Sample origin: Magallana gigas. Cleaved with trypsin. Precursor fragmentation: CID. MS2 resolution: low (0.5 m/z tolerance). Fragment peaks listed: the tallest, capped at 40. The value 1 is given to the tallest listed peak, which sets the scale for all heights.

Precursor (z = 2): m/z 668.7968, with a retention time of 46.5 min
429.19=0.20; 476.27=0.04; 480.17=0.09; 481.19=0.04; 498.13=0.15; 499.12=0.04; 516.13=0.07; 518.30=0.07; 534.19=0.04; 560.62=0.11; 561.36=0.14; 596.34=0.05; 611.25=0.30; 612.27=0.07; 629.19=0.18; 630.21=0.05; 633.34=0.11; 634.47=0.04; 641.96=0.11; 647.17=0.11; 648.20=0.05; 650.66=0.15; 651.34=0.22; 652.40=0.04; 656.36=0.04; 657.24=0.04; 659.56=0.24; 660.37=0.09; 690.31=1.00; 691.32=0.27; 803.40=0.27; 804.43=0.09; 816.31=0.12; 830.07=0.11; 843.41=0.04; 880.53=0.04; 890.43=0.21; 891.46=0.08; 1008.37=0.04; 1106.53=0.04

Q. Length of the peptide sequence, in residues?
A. The peptide is 12 residues long.

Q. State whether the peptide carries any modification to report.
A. No, none to report.

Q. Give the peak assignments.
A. 429.19 -> b4-H2O; 516.13 -> b5-H2O; 518.30 -> y4; 534.19 -> b5; 629.19 -> b6-H2O; 630.21 -> b6-H2O isotope; 633.34 -> y5; 634.47 -> y5 isotope; 647.17 -> b6; 648.20 -> b6 isotope; 690.31 -> y6; 691.32 -> y6 isotope; 803.40 -> y7; 804.43 -> y7 isotope; 890.43 -> y8; 891.46 -> y8 isotope; 1106.53 -> y10

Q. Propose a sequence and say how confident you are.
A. ETDTSIGDDVER (99%)

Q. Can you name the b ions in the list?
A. b5 and b6.

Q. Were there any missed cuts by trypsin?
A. Missed sites: 0.

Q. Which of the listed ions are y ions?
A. y4, y5, y6, y7, y8 and y10.